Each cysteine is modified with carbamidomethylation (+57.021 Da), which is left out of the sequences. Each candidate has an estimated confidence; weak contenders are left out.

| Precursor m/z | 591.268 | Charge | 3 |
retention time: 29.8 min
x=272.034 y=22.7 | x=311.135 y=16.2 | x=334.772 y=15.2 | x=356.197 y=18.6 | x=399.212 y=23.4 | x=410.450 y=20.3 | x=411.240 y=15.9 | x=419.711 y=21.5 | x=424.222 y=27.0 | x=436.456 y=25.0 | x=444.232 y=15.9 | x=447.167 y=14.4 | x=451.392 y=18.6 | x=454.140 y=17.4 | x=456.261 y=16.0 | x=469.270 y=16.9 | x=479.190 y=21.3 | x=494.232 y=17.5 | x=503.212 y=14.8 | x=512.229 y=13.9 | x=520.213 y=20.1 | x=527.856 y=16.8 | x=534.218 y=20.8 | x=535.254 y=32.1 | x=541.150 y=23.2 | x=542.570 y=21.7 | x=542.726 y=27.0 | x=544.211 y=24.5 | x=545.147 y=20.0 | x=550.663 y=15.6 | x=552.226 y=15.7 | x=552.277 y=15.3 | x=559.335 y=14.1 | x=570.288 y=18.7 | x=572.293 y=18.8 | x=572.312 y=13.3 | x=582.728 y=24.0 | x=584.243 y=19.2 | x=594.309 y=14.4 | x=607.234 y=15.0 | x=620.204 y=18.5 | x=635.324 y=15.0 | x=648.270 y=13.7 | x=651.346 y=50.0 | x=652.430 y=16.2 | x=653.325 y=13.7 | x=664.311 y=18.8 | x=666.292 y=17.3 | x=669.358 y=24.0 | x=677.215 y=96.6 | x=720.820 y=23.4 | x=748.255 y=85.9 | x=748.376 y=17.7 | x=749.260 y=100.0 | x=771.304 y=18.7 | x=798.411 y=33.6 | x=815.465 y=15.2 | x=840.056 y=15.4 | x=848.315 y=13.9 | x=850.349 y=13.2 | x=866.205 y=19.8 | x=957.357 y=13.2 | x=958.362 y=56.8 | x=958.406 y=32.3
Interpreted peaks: {"y3": 447.167, "y5": 677.215, "y6": 748.255, "y9++": 552.226, "b5": 570.288, "b6": 669.358, "y8-H2O": 957.357, "y8-NH3": 958.362, "y8-H2O++": 479.190, "y12-H2O++": 720.820, "b4-H2O": 424.222, "b5-H2O": 552.277, "b6-H2O": 651.346}
Proposed peptide: ELAQQVQQVADDY(ph)GK
Confidence: strong, 90%
Other candidates: nothing close
Modifications: phosphorylation on Y13
Chemical formula: C72H115N20O30P
Calculated monoisotopic mass: 1770.7826 Da
Intensity explained: 31%
Bonds covered: 5 of 14
From protein: Probable ATP-dependent RNA helicase DDX17 (DDX17, Q92841)
Position in protein: 255-269
Organism: Homo sapiens

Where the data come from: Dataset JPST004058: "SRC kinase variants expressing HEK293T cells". In terms of species, the sample is from Homo sapiens. The sample: strain: HEK293T; material: cell lysate; extract: TiO2 phosphopeptide enrichment. The sample was digested using trypsin.